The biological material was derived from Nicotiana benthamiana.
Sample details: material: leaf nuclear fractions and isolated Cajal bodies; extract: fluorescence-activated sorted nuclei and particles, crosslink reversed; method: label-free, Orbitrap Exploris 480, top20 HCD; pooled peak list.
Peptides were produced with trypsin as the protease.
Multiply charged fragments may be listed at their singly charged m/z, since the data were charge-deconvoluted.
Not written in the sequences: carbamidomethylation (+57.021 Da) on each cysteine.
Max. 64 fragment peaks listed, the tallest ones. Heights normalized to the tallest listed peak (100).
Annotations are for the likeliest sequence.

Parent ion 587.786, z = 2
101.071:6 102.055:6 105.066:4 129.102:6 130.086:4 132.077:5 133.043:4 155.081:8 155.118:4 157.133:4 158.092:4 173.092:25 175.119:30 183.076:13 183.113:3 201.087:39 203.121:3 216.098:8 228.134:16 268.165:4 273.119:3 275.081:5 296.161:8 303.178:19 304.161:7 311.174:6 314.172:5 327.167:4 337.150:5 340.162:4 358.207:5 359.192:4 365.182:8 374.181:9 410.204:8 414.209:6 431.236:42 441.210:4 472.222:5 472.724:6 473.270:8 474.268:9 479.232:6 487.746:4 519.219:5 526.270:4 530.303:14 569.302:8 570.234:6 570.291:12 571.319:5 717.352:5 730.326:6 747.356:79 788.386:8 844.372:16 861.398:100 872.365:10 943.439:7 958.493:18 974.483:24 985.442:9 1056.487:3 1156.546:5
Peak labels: {"175.119": "y1 +R", "303.178": "y2 +Q", "431.236": "y3 +Q", "530.303": "y4 +V", "747.356": "y6 +CG", "374.181": "y6(2+)", "861.398": "y7 +N", "974.483": "y8 +L", "487.746": "y8(2+)", "201.087": "b2 +EA", "314.172": "b3 +L", "158.092": "y1-NH3", "414.209": "y3-NH3", "730.326": "y6-NH3", "844.372": "y7-NH3", "479.232": "y8-NH3(2+)", "183.076": "b2-H2O", "296.161": "b3-H2O", "410.204": "b4-H2O", "570.234": "b5-H2O", "102.055": "a1", "173.092": "a2", "228.134": "int(LN)", "275.081": "int(NC)", "101.071": "Q immonium", "133.043": "C(cam) immonium"}
Interpretation: EALNCGVQQR
Confidence: near certain, 99%
Mods: only the fixed ones; Chemical formula: C46H79N17O17S; Calculated monoisotopic mass: 1173.5561 Da; Measured neutral mass: 1173.557 Da; Order not fixed by the main ion series: E1-A2, C5-G6